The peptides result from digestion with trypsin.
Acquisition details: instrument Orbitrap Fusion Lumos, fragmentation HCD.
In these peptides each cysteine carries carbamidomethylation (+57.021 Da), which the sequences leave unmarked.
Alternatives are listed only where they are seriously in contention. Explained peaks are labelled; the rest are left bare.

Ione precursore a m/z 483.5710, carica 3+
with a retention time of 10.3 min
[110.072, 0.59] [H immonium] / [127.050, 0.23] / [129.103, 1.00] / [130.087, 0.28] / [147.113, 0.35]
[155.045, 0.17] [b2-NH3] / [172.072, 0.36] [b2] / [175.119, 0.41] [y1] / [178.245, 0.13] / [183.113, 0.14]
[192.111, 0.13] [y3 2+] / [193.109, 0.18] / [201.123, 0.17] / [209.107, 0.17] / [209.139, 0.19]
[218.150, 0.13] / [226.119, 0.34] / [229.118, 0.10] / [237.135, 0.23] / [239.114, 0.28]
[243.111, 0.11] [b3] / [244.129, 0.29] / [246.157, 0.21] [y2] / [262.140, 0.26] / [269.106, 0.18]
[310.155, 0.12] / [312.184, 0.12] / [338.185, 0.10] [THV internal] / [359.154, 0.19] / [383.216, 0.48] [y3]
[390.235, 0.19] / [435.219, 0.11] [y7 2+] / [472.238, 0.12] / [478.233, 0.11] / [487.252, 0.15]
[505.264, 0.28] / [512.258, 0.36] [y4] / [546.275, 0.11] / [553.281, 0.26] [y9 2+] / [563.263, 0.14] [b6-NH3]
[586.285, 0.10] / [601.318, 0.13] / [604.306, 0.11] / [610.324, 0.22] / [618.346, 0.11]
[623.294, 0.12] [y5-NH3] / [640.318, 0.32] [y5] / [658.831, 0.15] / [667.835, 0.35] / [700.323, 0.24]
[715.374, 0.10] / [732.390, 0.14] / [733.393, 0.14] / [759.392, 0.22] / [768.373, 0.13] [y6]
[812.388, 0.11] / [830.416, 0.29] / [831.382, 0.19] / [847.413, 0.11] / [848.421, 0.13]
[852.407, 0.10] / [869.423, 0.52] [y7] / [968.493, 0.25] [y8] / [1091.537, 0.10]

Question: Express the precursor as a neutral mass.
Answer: It is 1447.691 Da, since (m/z − 1.00728) × 3 gives that value.

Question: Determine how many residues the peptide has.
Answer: It has 13 residues.

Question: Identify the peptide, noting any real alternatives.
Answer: GNATHVTQQEHAR (confidence 99%)

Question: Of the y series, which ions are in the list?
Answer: y1, y2, y3, y4, y5, y6, y7, y8 and y9.

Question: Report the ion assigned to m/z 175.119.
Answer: That's y1 at m/z 175.119, in other words the last residue (R), charge 1+.

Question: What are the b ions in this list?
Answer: b2 and b3.